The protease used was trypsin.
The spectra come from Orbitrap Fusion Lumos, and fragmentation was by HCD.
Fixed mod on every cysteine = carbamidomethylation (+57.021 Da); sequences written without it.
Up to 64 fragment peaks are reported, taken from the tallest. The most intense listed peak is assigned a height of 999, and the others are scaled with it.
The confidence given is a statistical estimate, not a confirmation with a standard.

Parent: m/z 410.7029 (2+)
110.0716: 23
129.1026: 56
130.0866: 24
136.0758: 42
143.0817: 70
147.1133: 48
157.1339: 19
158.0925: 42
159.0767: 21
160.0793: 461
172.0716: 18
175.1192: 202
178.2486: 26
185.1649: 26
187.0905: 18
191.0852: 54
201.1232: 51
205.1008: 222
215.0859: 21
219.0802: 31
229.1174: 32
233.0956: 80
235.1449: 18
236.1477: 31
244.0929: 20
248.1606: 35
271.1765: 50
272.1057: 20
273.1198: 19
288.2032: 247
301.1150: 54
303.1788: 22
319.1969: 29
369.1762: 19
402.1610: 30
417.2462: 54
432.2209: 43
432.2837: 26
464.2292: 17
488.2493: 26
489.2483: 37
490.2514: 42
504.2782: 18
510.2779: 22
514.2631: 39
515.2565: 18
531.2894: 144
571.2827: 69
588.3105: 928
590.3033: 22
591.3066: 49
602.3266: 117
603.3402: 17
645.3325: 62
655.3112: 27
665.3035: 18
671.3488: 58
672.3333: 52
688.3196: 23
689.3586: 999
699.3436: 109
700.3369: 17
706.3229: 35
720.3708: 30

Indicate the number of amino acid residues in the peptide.
7 residues in total.

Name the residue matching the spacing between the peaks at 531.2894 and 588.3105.
Difference 57.0211, in line with glycine (G) (residue mass 57.0215).

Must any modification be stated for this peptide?
The answer is no.

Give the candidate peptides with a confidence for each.
MTGNELR
Confidence: near certain, 99%

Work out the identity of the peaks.
158.0925 = y1-NH3 | 159.0767 = internal TG | 172.0716 = internal GN | 175.1192 = y1 | 205.1008 = a2 | 215.0859 = b2-H2O | 233.0956 = b2 | 244.0929 = internal NE | 271.1765 = y2-NH3 | 272.1057 = b3-H2O | 273.1198 = internal TGN | 288.2032 = y2 | 301.1150 = internal GNE | 402.1610 = internal TGNE | 417.2462 = y3 | 514.2631 = y4-NH3 | 531.2894 = y4 | 571.2827 = y5-NH3 | 588.3105 = y5 | 671.3488 = y6-H2O | 672.3333 = y6-NH3 | 689.3586 = y6

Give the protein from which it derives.
Alanine--tRNA ligase (alaS, Q2RHZ3), residues 1 to 7 (not unique: other genes encoding it, 1).